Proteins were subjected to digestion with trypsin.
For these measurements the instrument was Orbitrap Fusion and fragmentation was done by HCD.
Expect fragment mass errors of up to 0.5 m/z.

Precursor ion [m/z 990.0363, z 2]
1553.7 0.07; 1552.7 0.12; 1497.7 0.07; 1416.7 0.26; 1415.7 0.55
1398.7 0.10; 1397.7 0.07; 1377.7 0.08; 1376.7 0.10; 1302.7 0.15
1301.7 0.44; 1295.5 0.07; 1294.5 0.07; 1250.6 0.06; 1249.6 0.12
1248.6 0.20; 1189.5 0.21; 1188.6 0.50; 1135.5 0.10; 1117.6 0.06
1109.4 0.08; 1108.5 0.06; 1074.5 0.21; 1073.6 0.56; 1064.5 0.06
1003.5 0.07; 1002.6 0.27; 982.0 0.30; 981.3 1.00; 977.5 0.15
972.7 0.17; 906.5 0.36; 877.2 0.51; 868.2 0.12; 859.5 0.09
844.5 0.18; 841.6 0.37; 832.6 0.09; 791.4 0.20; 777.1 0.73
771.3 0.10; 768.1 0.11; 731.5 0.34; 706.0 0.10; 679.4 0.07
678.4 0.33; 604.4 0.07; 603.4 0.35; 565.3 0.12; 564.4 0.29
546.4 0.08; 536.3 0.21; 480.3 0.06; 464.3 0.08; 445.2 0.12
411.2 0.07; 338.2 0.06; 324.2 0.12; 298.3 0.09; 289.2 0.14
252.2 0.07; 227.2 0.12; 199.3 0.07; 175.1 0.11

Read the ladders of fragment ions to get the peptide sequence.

Precursor m/z 990.0363, charge 2+, neutral mass 1978.058 Da.

y series from the C-terminal end, starting value H2O + H+ (19.018):
y1 175.1: +156.1 = R
y(n) 289.2: +114.1 = a gap consistent with N, or G + G
y(n) 445.2: +156.0 = possibly R, or G + V (order not shown)
y(n) 603.4: +158.2 = possibly A + S, or G + T (order not shown)
y(n) 731.5: +128.1 = K/Q
y(n) 844.5: +113.0 = L/I
y(n) 1002.6: +158.1 = possibly A + S, or G + T (order not shown)
y(n) 1073.6: +71.0 = A
y(n) 1188.6: +115.0 = D
y(n) 1301.7: +113.1 = L/I
y(n) 1415.7: +114.0 = N
y(n) 1552.7: +137.0 = H
The last y ion falls 426.4 short of MH+, which corresponds to an unresolved gap

The b series is read from the N-terminus and starts from a proton (1.007):
b2 227.2: +226.2 = possibly E + P, or L/I + L/I (order not shown)
b3 298.3: +71.1 = A
b5 564.4: +266.1 = possibly C + Y, or E + H (order not shown)
b6 678.4: +114.0 = N
b7 791.4: +113.0 = L/I
b8 906.5: +115.1 = D
b9 977.5: +71.0 = A
b10 1064.5: +87.0 = S
b11 1135.5: +71.0 = A
b12 1248.6: +113.1 = L/I
b13 1376.7: +128.1 = K/Q

b 298.3 plus y 1552.7 differs from the neutral mass plus two protons by 129.1 = E

So far the sequence reads (226.2 Da)AEHNLDASAL(K/Q)(158.2 Da)(156.0 Da)(114.1 Da)R, with masses in place of the unread parts. I and L are not distinguished.

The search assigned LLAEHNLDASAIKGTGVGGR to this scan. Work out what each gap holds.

- LL: calculated 226.168, observed 226.2
- GT: calculated 158.069, observed 158.2
- GV: calculated 156.090, observed 156.0
- GG: calculated 114.043, observed 114.1
The peptide's calculated mass is 1978.060 Da.

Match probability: 99%
Interpreted peaks: y1 = 175.1, y3 = 289.2, y5 = 445.2, y7 = 603.4, y8 = 731.5, y9 = 844.5, y11 = 1002.6, y12 = 1073.6, y13 = 1188.6, y14 = 1301.7, y15 = 1415.7, y16 = 1552.7, y16++ = 777.1, y17++ = 841.6, y18++ = 877.2, b2 = 227.2, b3 = 298.3, b5 = 564.4, b6 = 678.4, b7 = 791.4, b8 = 906.5, b9 = 977.5, b10 = 1064.5, b11 = 1135.5, b12 = 1248.6, b13 = 1376.7, y15-H2O = 1397.7, y15-NH3 = 1398.7, y17-H2O++ = 832.6, y18-H2O++ = 868.2, b11-H2O = 1117.6, a2 = 199.3, a5 = 536.3, b15++ or y16-H2O++ = 768.1, precursor-H2O++ = 981.3, b5 13C = 565.3, y7 13C = 604.4, b6 13C = 679.4, y11 13C = 1003.5, y12 13C = 1074.5, y13 13C = 1189.5, b12 13C = 1249.6, y14 13C = 1302.7, b13 13C = 1377.7, y16 13C = 1553.7